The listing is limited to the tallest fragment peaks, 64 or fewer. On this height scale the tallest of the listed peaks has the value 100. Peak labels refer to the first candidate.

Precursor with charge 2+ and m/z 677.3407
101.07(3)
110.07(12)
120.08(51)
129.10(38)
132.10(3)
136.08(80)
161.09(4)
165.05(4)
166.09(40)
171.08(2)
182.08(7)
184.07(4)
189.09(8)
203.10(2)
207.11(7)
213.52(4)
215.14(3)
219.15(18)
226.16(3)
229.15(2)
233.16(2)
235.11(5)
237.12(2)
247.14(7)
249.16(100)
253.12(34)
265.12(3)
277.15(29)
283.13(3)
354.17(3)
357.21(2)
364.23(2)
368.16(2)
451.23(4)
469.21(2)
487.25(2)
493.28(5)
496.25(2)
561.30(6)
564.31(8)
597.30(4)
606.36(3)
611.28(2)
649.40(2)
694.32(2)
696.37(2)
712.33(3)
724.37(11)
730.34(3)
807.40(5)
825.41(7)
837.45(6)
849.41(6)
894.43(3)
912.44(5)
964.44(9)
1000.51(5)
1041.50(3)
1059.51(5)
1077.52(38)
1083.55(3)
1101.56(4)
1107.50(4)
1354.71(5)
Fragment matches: 120.08 Imm-F | 136.08 Imm-Y | 161.09 internal TS-CO | 166.09 y(1) | 171.08 internal TS-H2O | 189.09 internal TS | 235.11 y(2)-H2O | 237.12 internal YT-CO | 249.16 a(2) | 253.12 y(2) | 265.12 internal YT | 277.15 b(2) | 354.17 y(3) | 357.21 internal LDK | 368.16 internal GFY | 469.21 internal GFYT | 487.25 b(4)-H2O | 496.25 internal KGFY | 837.45 b(7) | 849.41 y(7) | 964.44 y(8) | 1000.51 b(8) | 1059.51 y(9)-H2O | 1077.52 y(9) | 1083.55 b(9)-H2O | 1101.56 b(9)
Proposed peptide: YILDKGFYTSF
Estimated probability: 99%
Other possibilities: none found
Molecular formula: C67H92N12O18
Monoisotopic mass: 1352.6653 Da
Error: +1.2 ppm
Explained intensity: 68%
Bond coverage: 7 of 10
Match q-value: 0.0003
Protein's organism: Homo sapiens
Observed mass: 1352.667 Da
Order not shown by the fragments: Y1-I2, K5-F7

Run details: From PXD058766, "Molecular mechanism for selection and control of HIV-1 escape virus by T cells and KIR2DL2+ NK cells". The study's record names Homo sapiens and Human immunodeficiency virus 1. Sample details: strain: CD4.221-C*12:02; material: B lymphoblastoid cells; treatment: HIV-1 NL4-3 PolV472A infection; genotype: virus Pol V472A mutant; time: 3 days post infection; extract: HLA class I peptides (W6/32 immunoprecipitation); fraction: even fraction pool. No protease digestion was performed before the peptides were measured. Instrument used: Q Exactive HF.